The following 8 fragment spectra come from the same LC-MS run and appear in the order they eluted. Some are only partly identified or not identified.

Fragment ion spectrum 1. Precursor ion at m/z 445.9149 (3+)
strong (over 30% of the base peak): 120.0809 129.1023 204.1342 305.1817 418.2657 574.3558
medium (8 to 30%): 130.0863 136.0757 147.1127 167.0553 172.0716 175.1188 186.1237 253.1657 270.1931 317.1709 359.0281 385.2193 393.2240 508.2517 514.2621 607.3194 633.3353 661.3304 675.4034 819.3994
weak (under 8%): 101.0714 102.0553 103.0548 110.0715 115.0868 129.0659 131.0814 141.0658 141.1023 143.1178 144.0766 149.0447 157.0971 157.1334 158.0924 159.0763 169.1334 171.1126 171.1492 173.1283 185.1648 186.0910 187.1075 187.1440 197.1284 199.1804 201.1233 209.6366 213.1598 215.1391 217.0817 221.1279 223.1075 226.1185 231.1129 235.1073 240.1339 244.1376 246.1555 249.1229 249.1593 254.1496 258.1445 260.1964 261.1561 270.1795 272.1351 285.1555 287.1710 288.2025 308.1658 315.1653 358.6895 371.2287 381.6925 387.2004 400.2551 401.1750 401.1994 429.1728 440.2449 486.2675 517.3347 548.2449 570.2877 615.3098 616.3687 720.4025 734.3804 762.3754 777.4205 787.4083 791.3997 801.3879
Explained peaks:
y1 +K 147.1127
y2 +G 204.1342
y3 +T 305.1817
y4 +L 418.2657
y4^2 209.6366
y5 +V 517.3347
y6 +G 574.3558
y7 +T 675.4034
b2 +IR 270.1931
b3 +N(+0.98) 385.2193
b4 +E 514.2621
b5 +F 661.3304
b6 +T 762.3754
b6^2 381.6925
b7 +G 819.3994
y1-H2O 129.1023
y1-NH3 130.0863
y2-H2O 186.1237
y2-NH3 187.1075
y3-H2O 287.1710
y4-H2O 400.2551
y4-NH3^2 201.1233
b2-NH3 253.1657
b4-NH3^2 249.1229
b7-H2O 801.3879
b7-H2O^2 401.1994
a4 486.2675
a5 633.3353
a6 734.3804
a7 791.3997
int TG-CO 131.0814
int TG-H2O 141.0658
int GV 157.0971
int TG 159.0763
int VL-CO 185.1648
int LT-CO 187.1440
int LT-H2O 197.1284
int VL 213.1598
int LT 215.1391
int TGV-H2O 240.1339
int TGV 258.1445
int GVL 270.1795
int RN(+0.98) 272.1351
int TGVL 371.2287
int RN(+0.98)E 401.1750
int RN(+0.98)EF 548.2449
imm E 102.0553
imm F 120.0809
Proposed peptide: IRN(+0.98)EFTGVLTGK
Match probability: 99%

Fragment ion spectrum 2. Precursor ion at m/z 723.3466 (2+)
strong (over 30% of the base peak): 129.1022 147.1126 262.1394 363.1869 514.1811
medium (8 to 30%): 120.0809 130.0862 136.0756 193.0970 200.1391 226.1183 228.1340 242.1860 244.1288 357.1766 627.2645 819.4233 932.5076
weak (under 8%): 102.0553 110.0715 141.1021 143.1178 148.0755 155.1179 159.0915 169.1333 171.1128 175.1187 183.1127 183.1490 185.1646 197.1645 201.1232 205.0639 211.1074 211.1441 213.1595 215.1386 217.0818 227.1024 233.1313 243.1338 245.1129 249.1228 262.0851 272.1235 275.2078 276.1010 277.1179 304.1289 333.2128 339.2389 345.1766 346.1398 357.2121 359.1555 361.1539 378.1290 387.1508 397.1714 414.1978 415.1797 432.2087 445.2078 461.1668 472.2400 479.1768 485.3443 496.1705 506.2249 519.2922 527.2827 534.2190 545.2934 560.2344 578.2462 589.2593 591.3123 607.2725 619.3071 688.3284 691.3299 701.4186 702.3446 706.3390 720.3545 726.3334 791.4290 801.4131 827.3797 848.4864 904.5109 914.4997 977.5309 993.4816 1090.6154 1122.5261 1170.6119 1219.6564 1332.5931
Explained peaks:
y1 +K 147.1126
y2 +D 262.1394
y3 +T 363.1869
y4 +C(+47.98) 514.1811
y5 +I 627.2645
y6 +V 726.3334
y7 +T 827.3797
y7^2 414.1978
y11 1332.5931
b2 +IK 242.1860
b3 +D 357.2121
b4 +D 472.2400
b5 +F 619.3071
b6 +T 720.3545
b7 +V 819.4233
b8 +I 932.5076
y1-H2O 129.1022
y1-NH3 130.0862
y2-H2O 244.1288
y2-NH3 245.1129
y3-H2O 345.1766
y4-H2O 496.1705
b6-H2O 702.3446
b7-H2O 801.4131
b8-H2O 914.4997
a5 591.3123
a7 791.4290
a8 904.5109
int TV-H2O 183.1127
int VI-CO 185.1646
int TV 201.1232
int VI 213.1595
int TD 217.0818
int FT 249.1228
int KDD 359.1555
int DDF 378.1290
int DDFT 479.1768
int KDDF 506.2249
imm F 120.0809
Proposed peptide: IKDDFTVIC(+47.98)TDK
Match probability: 90%

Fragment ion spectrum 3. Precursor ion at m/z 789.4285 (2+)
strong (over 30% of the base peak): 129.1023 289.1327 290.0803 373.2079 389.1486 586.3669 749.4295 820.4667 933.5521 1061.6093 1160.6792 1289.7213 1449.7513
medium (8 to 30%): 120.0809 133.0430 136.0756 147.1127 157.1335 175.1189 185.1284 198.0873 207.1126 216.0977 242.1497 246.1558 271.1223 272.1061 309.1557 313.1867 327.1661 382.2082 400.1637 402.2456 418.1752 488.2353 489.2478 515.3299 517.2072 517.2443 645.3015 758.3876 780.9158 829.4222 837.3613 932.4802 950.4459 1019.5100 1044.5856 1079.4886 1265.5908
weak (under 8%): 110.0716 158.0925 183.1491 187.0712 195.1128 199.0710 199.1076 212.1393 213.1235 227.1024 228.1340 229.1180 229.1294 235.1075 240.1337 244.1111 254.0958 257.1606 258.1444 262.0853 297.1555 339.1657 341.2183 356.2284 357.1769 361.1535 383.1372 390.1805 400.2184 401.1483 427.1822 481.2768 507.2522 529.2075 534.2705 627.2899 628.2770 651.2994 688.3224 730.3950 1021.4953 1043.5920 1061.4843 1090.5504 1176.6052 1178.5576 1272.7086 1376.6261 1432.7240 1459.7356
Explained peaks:
y1 +R 175.1189
y2 +A 246.1558
y4 +GV 402.2456
y5 +I 515.3299
y6 +A 586.3669
y7 +Y 749.4295
y8 +A 820.4667
y9 +L 933.5521
y10 +Q 1061.6093
y11 +V 1160.6792
y12 +E 1289.7213
y13 +C(+57.02) 1449.7513
b2 +KC(+57.02) 289.1327
b3 +E 418.1752
b4 +V 517.2443
b5 +Q 645.3015
b6 +L 758.3876
b7 +A 829.4222
b10 +YAI 1176.6052
y1-NH3 158.0925
y2-NH3 229.1294
y10-NH3 1044.5856
y13-NH3 1432.7240
b2-H2O 271.1223
b2-NH3 272.1061
b3-H2O 400.1637
b3-NH3 401.1483
b5-H2O 627.2899
b5-NH3 628.2770
b8-NH3^2 488.2353
a3 390.1805
a4 489.2478
a6 730.3950
parent-NH3^2 780.9158
int LA-CO 157.1335
int LA 185.1284
int AY-CO 207.1126
int VQ 228.1340
int EV 229.1180
int AY 235.1075
int QL 242.1497
int C(+57.02)E-CO 262.0853
int C(+57.02)E 290.0803
int QLA 313.1867
int EVQ-H2O 339.1657
int VQL 341.2183
int EVQ 357.1769
int C(+57.02)EV 389.1486
int C(+57.02)EVQ 517.2072
imm C(cam) 133.0430
imm Y 136.0756
Proposed peptide: KC(+57.02)EVQLAYAIGVAR
Match probability: 99%

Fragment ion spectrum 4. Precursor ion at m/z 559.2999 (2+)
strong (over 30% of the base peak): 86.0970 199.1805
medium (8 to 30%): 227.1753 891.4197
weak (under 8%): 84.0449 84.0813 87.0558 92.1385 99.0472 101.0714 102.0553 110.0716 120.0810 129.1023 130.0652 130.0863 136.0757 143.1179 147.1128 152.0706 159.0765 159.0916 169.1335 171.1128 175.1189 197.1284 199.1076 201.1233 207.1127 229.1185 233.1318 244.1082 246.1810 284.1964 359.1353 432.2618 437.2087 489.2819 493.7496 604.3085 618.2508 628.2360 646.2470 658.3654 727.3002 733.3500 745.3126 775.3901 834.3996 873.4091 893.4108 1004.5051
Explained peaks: none
Proposed peptide: no confident match

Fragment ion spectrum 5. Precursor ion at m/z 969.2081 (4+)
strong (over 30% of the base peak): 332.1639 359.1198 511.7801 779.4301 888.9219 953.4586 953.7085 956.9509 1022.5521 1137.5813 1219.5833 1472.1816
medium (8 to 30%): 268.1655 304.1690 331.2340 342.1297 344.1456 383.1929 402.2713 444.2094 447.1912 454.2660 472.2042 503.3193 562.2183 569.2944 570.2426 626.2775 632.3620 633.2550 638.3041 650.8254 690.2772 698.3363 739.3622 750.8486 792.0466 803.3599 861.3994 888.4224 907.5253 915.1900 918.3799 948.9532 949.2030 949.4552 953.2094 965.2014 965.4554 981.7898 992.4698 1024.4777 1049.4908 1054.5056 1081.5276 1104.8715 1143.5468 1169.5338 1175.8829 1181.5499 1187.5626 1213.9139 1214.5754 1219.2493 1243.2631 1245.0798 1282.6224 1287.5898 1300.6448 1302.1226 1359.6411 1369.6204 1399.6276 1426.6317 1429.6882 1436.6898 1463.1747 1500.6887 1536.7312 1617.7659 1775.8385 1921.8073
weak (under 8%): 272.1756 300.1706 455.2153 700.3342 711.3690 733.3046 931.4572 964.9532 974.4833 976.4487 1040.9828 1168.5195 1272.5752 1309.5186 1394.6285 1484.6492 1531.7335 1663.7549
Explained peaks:
y3 +AIK 331.2340
y4 +A 402.2713
y5 +T 503.3193
y6 +E 632.3620
y7 +F 779.4301
y8 +K 907.5253
y8^2 454.2660
y9 +D 1022.5521
y9^2 511.7801
y10 +N(+0.98) 1137.5813
y10^2 569.2944
y11 +Y 1300.6448
y11^2 650.8254
y12 +E 1429.6882
y14 +ST 1617.7659
y16 +GT 1775.8385
y16^2 888.4224
y17^2 +H 956.9509
y17^3 638.3041
y18^2 +A 992.4698
y19^2 +N 1049.4908
y21^2 +YI 1187.5626
y21^3 792.0466
y22^2 +D 1245.0798
y26^2 1472.1816
y26^3 981.7898
y30^3 1104.8715
y32^3 +DD 1181.5499
y33^3 +I 1219.2493
b3 +M(+15.99)AI 332.1639
b4 +D 447.1912
b5 +D 562.2183
b6 +A 633.2550
b7 +G 690.2772
b8 +I 803.3599
b9 +K 931.4572
b12 +PED 1272.5752
b14 +ID 1500.6887
b14^2 750.8486
b15 +Y 1663.7549
b16^2 +I 888.9219
b19^3 +NAH 700.3342
b24^2 1287.5898
b26^2 +YN(+0.98) 1426.6317
y11-H2O 1282.6224
y26-H2O^2 1463.1747
b3-CH4SO 268.1655
b4-CH4SO 383.1929
b7-CH4SO 626.2775
b8-CH4SO 739.3622
b14-CH4SO 1436.6898
b19-H2O^2 1040.9828
a3 304.1690
parent-CH4SO^4 953.2094
parent-NH3^4 964.9532
int PED 342.1297
int IDD 344.1456
int DDAG 359.1198
int PEDI 455.2153
int PEDID 570.2426
int PEDIDY 733.3046
parent-CH4SO^4 13C 953.4586
parent-CH4SO^4 13C2 953.7085
parent-NH3^4 13C 965.2014
parent-NH3^4 13C2 965.4554
y33^3 13C 1219.5833
Proposed peptide: M(+15.99)AIDDAGIKPEDIDYINAHGTSTEYN(+0.98)DKFETAAIK
Match probability: 99%

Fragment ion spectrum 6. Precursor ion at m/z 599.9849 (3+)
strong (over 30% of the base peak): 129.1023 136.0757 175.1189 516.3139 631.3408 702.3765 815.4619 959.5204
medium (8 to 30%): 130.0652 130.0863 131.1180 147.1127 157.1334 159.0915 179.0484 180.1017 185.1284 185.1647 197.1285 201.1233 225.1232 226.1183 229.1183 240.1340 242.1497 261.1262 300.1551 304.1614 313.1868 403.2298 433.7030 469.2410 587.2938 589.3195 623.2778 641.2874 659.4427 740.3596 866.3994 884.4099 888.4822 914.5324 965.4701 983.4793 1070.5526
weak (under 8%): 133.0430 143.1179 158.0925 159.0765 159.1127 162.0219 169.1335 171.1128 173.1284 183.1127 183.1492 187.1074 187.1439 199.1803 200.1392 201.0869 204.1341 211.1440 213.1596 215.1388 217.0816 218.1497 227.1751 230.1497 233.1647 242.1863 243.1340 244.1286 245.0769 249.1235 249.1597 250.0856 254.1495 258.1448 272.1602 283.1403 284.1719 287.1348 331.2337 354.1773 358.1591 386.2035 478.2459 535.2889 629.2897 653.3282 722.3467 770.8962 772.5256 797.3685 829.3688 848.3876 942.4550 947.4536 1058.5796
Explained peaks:
y1 +R 175.1189
y2 +E 304.1614
y3 +V 403.2298
y4 +L 516.3139
y5 +D 631.3408
y6 +A 702.3765
y7 +I 815.4619
y8 +V 914.5324
y10 +GS 1058.5796
b4 354.1773
b7 +EGT 641.2874
b8 +V 740.3596
b10 +GS 884.4099
b11 +V 983.4793
y1-NH3 158.0925
y2-NH3 287.1348
y3-NH3 386.2035
b7-H2O 623.2778
b8-H2O 722.3467
b10-H2O 866.3994
b10-H2O^2 433.7030
b11-H2O 965.4701
int IA-CO 157.1334
int GT 159.0765
int SV-CO 159.1127
int TV-CO 173.1284
int TV-H2O 183.1127
int IA 185.1284
int VI-CO 185.1647
int SV 187.1074
int TV 201.1233
int VI 213.1596
int VGS-H2O 226.1183
int DL 229.1183
int KE-CO 230.1497
int KE-H2O 240.1340
int VGS 244.1286
int KE 258.1448
int N(-17.03)GK 283.1403
int IAD 300.1551
Proposed peptide: AN(-17.03)GKEGTVGSVIADLVER
Match probability: 70%
Lower-ranked matches: anything else, probability 30%

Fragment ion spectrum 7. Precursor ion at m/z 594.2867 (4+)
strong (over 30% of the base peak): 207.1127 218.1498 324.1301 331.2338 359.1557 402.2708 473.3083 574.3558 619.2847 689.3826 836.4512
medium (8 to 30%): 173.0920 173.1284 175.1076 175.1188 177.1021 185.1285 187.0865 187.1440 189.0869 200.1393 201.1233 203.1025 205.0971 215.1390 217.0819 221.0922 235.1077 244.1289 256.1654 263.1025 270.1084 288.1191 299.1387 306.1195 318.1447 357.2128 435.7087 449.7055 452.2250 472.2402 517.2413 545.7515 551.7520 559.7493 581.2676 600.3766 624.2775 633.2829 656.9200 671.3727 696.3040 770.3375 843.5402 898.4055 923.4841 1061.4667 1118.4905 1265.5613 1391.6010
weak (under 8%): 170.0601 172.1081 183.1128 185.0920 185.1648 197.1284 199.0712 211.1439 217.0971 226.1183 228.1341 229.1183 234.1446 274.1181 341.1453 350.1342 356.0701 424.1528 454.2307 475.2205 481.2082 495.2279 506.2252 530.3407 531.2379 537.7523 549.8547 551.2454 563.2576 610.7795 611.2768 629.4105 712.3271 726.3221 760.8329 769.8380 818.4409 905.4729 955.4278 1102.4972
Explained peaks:
y2 +AK 218.1498
y3 +L 331.2338
y4 +A 402.2708
y5 +A 473.3083
y6 +T 574.3558
y7 +D 689.3826
y8 +F 836.4512
y9 +S 923.4841
b3 +N(+0.98)AH 324.1301
b4 +K 452.2250
b5 +E 581.2676
b8 +PGY 898.4055
b8^2 449.7055
b9 +Y 1061.4667
b9^2 531.2379
b10 +G 1118.4905
b10^2 559.7493
b11 +F 1265.5613
b11^2 633.2829
b12^2 +W 726.3221
b13^2 +S 769.8380
y2-H2O 200.1393
y2-NH3 201.1233
y7-H2O 671.3727
y8-H2O 818.4409
y9-H2O 905.4729
b3-H2O 306.1195
b5-H2O 563.2576
b11-H2O^2 624.2775
b13-H2O^2 760.8329
int TA 173.0920
int GF-CO 177.1021
int AL 185.1285
int DT-CO 189.0869
int DT-H2O 199.0712
int GF 205.0971
int SF-CO 207.1127
int DT 217.0819
int SF-H2O 217.0971
int GY 221.0922
int TAA-H2O 226.1183
int SF 235.1077
int TAA 244.1289
int AAL 256.1654
int FD 263.1025
int DTA-H2O 270.1084
int WS 274.1181
int DTA 288.1191
int PGY 318.1447
int SFD 350.1342
int TAAL 357.2128
int DTAA 359.1557
int PGYY 481.2082
b13^2 13C 770.3375
Proposed peptide: N(+0.98)AHKEPGYYGFWSFDTAALAK
Match probability: 98%

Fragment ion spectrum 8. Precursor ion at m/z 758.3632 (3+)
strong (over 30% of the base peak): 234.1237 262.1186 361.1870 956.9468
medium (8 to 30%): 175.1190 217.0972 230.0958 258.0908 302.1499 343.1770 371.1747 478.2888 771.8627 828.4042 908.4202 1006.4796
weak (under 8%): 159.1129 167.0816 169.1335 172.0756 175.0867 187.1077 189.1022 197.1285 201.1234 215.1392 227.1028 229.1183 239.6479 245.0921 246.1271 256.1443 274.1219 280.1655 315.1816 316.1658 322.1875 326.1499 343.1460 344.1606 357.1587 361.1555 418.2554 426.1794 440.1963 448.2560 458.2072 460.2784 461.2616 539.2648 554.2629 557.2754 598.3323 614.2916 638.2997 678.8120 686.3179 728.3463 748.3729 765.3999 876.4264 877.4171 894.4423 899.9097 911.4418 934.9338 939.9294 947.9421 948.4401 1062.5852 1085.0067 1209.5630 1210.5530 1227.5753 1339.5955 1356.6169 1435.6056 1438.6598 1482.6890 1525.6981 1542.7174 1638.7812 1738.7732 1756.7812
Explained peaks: none
Proposed peptide: unknown

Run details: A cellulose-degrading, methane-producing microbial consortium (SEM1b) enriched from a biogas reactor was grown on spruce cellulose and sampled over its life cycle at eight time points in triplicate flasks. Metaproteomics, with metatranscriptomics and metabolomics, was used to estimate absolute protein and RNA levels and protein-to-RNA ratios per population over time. Experimental condition: organism: SEM1b microbial consortium (Ruminiclostridium thermocellum, Coprothermobacter proteolyticus, Methanothermobacter thermautotrophicus and others); material: cells from culture; medium: spruce cellulose medium; time: 23 h. For digestion, trypsin was used. Instrument: Q Exactive (fragmentation by HCD).